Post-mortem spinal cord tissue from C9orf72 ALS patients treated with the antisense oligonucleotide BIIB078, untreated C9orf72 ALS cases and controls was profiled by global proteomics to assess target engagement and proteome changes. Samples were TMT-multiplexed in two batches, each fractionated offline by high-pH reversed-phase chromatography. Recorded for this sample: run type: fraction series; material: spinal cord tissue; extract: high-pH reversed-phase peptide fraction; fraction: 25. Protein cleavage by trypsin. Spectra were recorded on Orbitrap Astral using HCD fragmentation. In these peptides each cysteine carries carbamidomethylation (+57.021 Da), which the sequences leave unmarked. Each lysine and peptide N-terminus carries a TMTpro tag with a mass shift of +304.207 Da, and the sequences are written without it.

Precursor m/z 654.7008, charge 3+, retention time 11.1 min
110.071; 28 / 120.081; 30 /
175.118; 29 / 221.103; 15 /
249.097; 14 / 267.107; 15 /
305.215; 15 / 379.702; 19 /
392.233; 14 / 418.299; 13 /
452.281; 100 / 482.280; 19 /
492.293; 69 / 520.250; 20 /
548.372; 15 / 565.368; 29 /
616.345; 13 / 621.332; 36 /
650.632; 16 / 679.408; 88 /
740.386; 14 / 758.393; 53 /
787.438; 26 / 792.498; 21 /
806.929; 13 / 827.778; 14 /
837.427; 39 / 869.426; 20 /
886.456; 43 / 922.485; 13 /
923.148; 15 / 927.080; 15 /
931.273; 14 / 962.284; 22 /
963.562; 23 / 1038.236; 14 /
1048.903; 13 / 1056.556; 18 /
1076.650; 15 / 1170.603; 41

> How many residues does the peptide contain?
A total of 14 residues.

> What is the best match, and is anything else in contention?
#1 FINLNGLQHEGIFR | very high, 99%

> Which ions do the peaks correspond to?
y(1) = 175.118; y(4) = 492.293; y(5) = 621.332; y(6) = 758.393; y(6)^2+ = 379.702; y(7) = 886.456; y(9) = 1056.556; y(10) = 1170.603; b(1) = 452.281; b(2) = 565.368; b(3) = 679.408; b(4) = 792.498; b(6) = 963.562; b(7) = 1076.650; y(6)-H2O = 740.386; y(7)-NH3 = 869.426; int. HE-H2O = 249.097; int. HE = 267.107; immonium H = 110.071; immonium F = 120.081; tag ion = 305.215

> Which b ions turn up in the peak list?
b1, b2, b3, b4, b6 and b7.

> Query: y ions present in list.
y1, y4, y5, y6, y7, y9 and y10.

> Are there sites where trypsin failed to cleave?
No.